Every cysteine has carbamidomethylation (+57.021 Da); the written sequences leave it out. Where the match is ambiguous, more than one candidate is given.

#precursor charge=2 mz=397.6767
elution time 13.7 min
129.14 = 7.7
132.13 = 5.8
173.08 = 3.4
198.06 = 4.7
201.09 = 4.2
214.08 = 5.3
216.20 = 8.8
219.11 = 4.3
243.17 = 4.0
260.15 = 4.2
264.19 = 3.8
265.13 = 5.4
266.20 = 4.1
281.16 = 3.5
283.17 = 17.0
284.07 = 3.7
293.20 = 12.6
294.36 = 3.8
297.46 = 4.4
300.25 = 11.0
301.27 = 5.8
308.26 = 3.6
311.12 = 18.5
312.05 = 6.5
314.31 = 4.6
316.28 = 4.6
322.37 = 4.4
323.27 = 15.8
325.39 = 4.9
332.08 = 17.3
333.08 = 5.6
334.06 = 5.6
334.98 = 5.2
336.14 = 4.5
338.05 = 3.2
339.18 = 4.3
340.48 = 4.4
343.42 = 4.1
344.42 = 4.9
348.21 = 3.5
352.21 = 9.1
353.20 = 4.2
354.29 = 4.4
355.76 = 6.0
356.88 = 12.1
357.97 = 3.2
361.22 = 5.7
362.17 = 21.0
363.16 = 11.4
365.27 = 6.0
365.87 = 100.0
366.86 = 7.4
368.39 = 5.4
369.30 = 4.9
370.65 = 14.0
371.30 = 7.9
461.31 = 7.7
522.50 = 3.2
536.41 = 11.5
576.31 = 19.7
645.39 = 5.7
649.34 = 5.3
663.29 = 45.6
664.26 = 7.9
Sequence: GRSCDSL
Conf.: 0.99
Runners-up: none in contention
Chemical formula: C29H51N11O13S
Backbone bonds with an ion: 4 of 6
From protein: Thrombospondin-1 (THBS1, P07996)
Residues: 403-409
Organism: Homo sapiens
Observed mass: 793.339 Da
Residues whose order the peaks leave open: G1-R2, S3-C4
Identified fragments:
132.13 → y1
214.08 → b2
219.11 → y2
283.17 → b3-H2O
461.31 → b4
576.31 → b5
645.39 → b6-H2O
663.29 → b6
664.26 → b6 M+1

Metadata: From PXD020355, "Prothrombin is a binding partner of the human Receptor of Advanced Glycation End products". Sample species: Homo sapiens. Recorded for this sample: material: plasma; extract: pull-down eluate, SDS-PAGE gel band, trypsin and chymotrypsin in-gel digest; fraction: gel spot 35. Protease used: chymotrypsin. Spectra were recorded on LTQ Orbitrap using CID fragmentation. MS2 resolution: low (0.5 m/z tolerance).